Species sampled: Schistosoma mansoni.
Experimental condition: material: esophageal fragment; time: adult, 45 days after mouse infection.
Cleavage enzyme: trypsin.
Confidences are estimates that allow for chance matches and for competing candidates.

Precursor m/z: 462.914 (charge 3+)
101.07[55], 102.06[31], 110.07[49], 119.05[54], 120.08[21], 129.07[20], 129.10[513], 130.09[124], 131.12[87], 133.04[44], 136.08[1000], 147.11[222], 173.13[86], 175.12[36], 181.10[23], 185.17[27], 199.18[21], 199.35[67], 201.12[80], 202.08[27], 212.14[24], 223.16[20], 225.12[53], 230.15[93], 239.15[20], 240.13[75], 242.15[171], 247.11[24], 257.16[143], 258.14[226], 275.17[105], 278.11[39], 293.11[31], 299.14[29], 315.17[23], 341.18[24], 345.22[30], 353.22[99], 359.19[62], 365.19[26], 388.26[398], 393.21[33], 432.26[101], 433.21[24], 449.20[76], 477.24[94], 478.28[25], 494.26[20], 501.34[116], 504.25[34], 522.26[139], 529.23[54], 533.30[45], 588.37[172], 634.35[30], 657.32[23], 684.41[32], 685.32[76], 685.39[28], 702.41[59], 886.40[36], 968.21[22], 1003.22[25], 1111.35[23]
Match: TKEYYNSILQK
How sure: firm, 99%
Mods: none
Elemental formula: C63H99N15O20
Theoretical neutral mass: 1385.7191 Da
Matched intensity: 75%
Organism: Schistosoma mansoni
Observed mass: 1385.720 Da
Order taken from the database: T1-K2
Explained peaks:
101.07[55] = imm(Q), 102.06[31] = imm(E), 110.07[49] = unassigned, 119.05[54] = unassigned, 120.08[21] = unassigned, 129.07[20] = unassigned, 129.10[513] = y1-H2O, 130.09[124] = y1-NH3, 131.12[87] = unassigned, 133.04[44] = unassigned, 136.08[1000] = imm(Y), 147.11[222] = y1, 173.13[86] = internal SI-CO, 175.12[36] = unassigned, 181.10[23] = unassigned, 185.17[27] = unassigned, 199.18[21] = unassigned, 199.35[67] = unassigned, 201.12[80] = internal SI, 202.08[27] = internal NS, 212.14[24] = b2-H2O, 223.16[20] = unassigned, 225.12[53] = unassigned, 230.15[93] = b2, 239.15[20] = unassigned, 240.13[75] = unassigned, 242.15[171] = internal LQ, 247.11[24] = unassigned, 257.16[143] = y2-H2O, 258.14[226] = y2-NH3, 275.17[105] = y2, 278.11[39] = internal YN, 293.11[31] = internal EY, 299.14[29] = unassigned, 315.17[23] = internal NSI, 341.18[24] = b3-H2O, 345.22[30] = unassigned, 353.22[99] = unassigned, 359.19[62] = b3, 365.19[26] = unassigned, 388.26[398] = y3, 393.21[33] = unassigned, 432.26[101] = unassigned, 433.21[24] = unassigned, 449.20[76] = unassigned, 477.24[94] = unassigned, 478.28[25] = unassigned, 494.26[20] = a4, 501.34[116] = y4, 504.25[34] = b4-H2O, 522.26[139] = b4, 529.23[54] = unassigned, 533.30[45] = unassigned, 588.37[172] = y5, 634.35[30] = unassigned, 657.32[23] = a5, 684.41[32] = y6-H2O, 685.32[76] = b5, 685.39[28] = y6-NH3, 702.41[59] = y6, 886.40[36] = b7, 968.21[22] = unassigned, 1003.22[25] = unassigned, 1111.35[23] = unassigned